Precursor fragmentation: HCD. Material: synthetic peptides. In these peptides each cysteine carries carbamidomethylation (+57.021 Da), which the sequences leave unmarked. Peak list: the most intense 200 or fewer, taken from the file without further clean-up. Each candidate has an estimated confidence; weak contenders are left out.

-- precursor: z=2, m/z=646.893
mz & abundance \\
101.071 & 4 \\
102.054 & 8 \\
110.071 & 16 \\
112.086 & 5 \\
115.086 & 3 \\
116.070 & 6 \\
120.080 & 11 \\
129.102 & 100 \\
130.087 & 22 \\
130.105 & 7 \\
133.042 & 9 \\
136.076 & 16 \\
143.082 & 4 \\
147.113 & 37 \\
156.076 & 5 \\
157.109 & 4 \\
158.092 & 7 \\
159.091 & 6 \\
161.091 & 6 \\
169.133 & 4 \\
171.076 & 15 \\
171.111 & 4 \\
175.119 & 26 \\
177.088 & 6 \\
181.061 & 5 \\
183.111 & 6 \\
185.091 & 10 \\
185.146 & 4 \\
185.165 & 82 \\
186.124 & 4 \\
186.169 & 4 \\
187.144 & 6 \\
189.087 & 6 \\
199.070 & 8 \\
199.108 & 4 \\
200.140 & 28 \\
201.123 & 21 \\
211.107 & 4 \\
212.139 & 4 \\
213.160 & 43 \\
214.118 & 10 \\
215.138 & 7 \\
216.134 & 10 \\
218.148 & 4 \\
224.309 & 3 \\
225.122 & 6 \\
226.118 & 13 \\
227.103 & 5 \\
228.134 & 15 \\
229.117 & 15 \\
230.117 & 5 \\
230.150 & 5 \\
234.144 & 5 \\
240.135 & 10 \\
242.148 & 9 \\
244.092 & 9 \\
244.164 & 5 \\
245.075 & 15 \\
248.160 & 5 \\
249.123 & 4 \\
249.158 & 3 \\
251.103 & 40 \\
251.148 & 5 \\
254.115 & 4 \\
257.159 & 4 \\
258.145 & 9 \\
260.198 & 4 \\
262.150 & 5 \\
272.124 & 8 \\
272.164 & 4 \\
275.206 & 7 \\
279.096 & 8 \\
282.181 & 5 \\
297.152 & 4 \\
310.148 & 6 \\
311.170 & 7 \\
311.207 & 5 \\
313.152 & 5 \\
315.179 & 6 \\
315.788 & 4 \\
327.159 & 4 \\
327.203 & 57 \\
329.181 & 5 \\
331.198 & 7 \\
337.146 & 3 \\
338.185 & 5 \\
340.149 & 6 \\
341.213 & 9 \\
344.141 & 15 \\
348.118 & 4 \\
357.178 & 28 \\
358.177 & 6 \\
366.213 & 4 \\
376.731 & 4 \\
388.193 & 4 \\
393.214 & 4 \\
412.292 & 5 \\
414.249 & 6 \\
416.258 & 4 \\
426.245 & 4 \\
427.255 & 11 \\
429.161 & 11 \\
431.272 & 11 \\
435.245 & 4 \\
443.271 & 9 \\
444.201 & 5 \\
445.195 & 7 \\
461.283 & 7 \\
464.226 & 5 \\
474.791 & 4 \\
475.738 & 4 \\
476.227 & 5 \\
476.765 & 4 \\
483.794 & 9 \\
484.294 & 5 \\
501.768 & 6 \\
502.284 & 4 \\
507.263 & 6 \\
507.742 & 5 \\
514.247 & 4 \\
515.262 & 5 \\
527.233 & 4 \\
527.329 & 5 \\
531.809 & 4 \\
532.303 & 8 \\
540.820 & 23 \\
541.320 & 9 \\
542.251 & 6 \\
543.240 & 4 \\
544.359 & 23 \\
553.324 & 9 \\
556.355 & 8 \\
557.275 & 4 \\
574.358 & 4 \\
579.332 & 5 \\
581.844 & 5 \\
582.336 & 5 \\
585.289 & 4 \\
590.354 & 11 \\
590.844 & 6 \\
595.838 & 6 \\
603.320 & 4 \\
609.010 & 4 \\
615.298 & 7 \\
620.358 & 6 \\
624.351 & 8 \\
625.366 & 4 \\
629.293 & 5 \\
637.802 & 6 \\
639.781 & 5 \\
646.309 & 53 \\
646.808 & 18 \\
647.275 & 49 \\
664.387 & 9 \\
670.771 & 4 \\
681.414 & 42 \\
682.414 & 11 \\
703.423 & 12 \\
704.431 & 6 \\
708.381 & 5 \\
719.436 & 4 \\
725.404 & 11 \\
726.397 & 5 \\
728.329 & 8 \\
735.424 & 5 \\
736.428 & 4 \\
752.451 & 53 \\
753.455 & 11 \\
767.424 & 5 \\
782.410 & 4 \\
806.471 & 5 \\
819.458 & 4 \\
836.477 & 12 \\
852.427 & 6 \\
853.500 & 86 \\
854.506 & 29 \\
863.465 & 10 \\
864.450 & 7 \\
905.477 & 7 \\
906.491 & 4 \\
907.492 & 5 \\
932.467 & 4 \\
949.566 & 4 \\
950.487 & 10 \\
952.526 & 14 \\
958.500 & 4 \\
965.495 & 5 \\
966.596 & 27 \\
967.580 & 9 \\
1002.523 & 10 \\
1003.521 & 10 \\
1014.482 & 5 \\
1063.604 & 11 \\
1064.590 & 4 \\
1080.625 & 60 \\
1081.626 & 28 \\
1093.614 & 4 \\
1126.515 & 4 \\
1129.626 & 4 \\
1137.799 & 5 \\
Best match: LVNLTAHLRQK
P(correct): 0.99
Runners-up: none
Modifications: none
Formula: C57H101N19O15
Theoretical neutral mass: 1291.7725 Da
Matched intensity: 49%
Backbone bonds with an ion: 9 of 10
Neutral mass: 1291.771 Da
Order not shown by the fragments: R9-Q10
Marked peaks: 147.113 y1, 431.272 y3, 544.359 y4, 681.414 y5, 341.213 y5(2+), 752.451 y6, 376.731 y6(2+), 853.500 y7, 427.255 y7(2+), 966.596 y8, 483.794 y8(2+), 1080.625 y9, 540.820 y9(2+), 590.354 y10(2+), 213.160 b2, 327.203 b3, 129.102 y1-18, 130.087 y1-17, 257.159 y2-18, 258.145 y2-17, 414.249 y3-17, 527.329 y4-17, 664.387 y5-17, 735.424 y6-17, 836.477 y7-17, 949.566 y8-17, 474.791 y8-18(2+), 1063.604 y9-17, 531.809 y9-18(2+), 532.303 y9-17(2+), 581.844 y10-17(2+), 366.213 b7-18(2+), 185.165 a2, 186.124 internal VN-28, 187.144 internal LT-28, 200.140 internal NL-28, 214.118 internal VN, 215.138 internal LT, 228.134 internal NL, 251.148 internal HL, 310.148 internal TAH, 311.170 internal NLT-18, 329.181 internal NLT, 101.071 imm. Q, 110.071 imm. H, 112.086 imm. R-17, 130.105 y1-18 isotope, 186.169 a2 isotope, 484.294 y8(2+) isotope, 541.320 y9(2+) isotope, 682.414 y5 isotope, 736.428 y6-17 isotope, 753.455 y6 isotope, 854.506 y7 isotope, 1081.626 y9 isotope